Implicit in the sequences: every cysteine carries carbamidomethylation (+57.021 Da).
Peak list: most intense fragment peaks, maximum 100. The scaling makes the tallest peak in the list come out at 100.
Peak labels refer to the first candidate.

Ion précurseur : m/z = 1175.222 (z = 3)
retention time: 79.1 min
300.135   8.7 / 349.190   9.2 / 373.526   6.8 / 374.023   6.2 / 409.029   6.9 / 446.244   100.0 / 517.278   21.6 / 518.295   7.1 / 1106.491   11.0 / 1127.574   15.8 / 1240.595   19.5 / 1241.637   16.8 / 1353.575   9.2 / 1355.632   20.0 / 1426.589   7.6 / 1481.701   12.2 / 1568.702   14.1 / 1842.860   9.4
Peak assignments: y4 at 446.244, y5 at 517.278, b12 at 1355.632, y15 at 1568.702, b17 at 1842.860, y3 at 349.190, y12 at 1353.575, internal APM at 300.135
Candidate peptides:
  TVVFNTNHDVLDGTETVISGASCTTNCLAPMAK, 60%
Neutral mass: 3522.644 Da

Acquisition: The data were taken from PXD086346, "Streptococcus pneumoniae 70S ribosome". The sample was obtained from Streptococcus pneumoniae TIGR4. Recorded for this sample: strain: TIGR4; material: purified 70S ribosome; extract: in-gel trypsin digest, three gel slices. Digestion of the proteins employed trypsin. The spectra were recorded on Q Exactive HF.